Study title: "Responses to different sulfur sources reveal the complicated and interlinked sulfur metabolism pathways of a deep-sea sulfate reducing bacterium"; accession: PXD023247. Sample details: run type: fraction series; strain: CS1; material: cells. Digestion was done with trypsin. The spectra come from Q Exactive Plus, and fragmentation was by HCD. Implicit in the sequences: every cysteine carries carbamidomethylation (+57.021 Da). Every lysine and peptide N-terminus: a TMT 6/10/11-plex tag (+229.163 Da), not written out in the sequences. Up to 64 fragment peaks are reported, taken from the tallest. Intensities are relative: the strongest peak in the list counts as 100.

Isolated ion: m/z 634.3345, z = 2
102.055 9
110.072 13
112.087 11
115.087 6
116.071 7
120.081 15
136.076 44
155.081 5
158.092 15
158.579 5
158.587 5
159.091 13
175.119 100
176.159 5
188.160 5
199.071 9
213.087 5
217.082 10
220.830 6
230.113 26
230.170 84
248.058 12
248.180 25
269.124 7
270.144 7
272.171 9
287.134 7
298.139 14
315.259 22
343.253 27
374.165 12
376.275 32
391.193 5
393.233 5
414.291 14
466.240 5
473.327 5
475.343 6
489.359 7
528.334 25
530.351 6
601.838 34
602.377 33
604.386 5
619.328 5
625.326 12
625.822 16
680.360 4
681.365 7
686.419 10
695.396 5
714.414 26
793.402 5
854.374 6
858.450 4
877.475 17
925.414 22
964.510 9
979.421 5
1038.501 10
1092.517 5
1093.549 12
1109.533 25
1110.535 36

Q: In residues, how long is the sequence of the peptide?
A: 8 amino acid residues.

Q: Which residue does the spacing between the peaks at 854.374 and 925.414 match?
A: For a gap of 71.040, the match is alanine (A), with residue mass 71.037.

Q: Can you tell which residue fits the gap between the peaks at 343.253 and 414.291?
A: It works out to 71.038, which fits alanine (A) (residue mass 71.037).

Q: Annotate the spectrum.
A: 175.119 is y1 +R, 391.193 is y3 +SE, 854.374 is y6 +NWY, 925.414 is y7 +A, 343.253 is b1 +L, 414.291 is b2 +A, 528.334 is b3 +N, 714.414 is b4 +W, 877.475 is b5 +Y, 964.510 is b6 +S, 1093.549 is b7 +E, 158.092 is y1-NH3, 287.134 is y2-NH3, 374.165 is y3-NH3, 315.259 is a1, 686.419 is a4, 625.326 is p-H2O^2+, 625.822 is p-NH3^2+, 199.071 is int(SE-H2O), 217.082 is int(SE), 102.055 is immonium E, 112.087 is immonium R-NH3, 136.076 is immonium Y, 159.091 is immonium W, 230.170 is whole tag

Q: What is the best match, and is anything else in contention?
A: LANWYSER (99%)

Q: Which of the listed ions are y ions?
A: y1, y3, y6 and y7.

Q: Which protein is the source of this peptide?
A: Deoxyhypusine synthase (DQK91_21460, A0A6P1ZAN3), residues 219 to 226.

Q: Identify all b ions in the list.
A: b1, b2, b3, b4, b5, b6 and b7.

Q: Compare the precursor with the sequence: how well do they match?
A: Calculation gives m/z 634.3353, hence an error of -1.2 ppm.